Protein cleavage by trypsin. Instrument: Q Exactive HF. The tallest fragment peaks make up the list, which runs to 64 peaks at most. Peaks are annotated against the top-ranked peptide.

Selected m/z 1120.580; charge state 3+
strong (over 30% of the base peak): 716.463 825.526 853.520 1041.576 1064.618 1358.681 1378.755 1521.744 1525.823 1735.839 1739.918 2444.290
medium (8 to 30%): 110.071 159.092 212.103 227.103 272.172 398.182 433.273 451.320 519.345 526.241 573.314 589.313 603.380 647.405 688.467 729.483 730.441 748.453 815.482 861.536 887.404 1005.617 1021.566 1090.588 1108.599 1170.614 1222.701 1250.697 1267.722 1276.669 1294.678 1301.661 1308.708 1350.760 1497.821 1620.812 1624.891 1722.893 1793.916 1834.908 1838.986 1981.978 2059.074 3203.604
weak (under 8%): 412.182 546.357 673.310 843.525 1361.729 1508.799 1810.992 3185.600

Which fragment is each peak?
272.172 [y2 +PR], 589.313 [y5 +SMV], 815.482 [y7 +LL], 1041.576 [y9 +PE], 1170.614 [y10 +E], 1301.661 [y11 +M], 1358.681 [y12 +G], 1521.744 [y13 +Y], 1620.812 [y14 +V], 1735.839 [y15 +D], 1834.908 [y16 +V], 1981.978 [y17 +F], 433.273 [b1 +(tmtpro)-Q], 546.357 [b2 +L], 603.380 [b3 +G], 716.463 [b4 +L], 853.520 [b5 +H], 1064.618 [b7 +PN], 1250.697 [b8 +W], 1378.755 [b9 +Q], 1525.823 [b10 +F], 1624.891 [b11 +V], 1739.918 [b12 +D], 1838.986 [b13 +V], 2059.074 [b15 +YG], 3185.600 [b25], 1361.729 [b9-17], 1508.799 [b10-17], 1722.893 [b12-17], 688.467 [a4], 825.526 [a5], 1222.701 [a8], 1350.760 [a9], 1497.821 [a10], 1810.992 [a13], 212.103 [internal PN], 227.103 [internal EP], 398.182 [internal PNW], 526.241 [internal PNWQ], 673.310 [internal PNWQF], 110.071 [imm H], 159.092 [imm W]

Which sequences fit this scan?
(tmtpro)-QLGLHPNWQFVDVYGMEPELLSMVPR, 99%

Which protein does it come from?
Ubiquitin carboxyl-terminal hydrolase isozyme L3 (Uchl3, Q91Y78), residues 22 to 47.

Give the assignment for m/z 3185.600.
m/z 3185.600 is assigned as b25, that is, the first 25 residues (QLGLHPNWQFVDVYGMEPELLSMVP), charge 1+.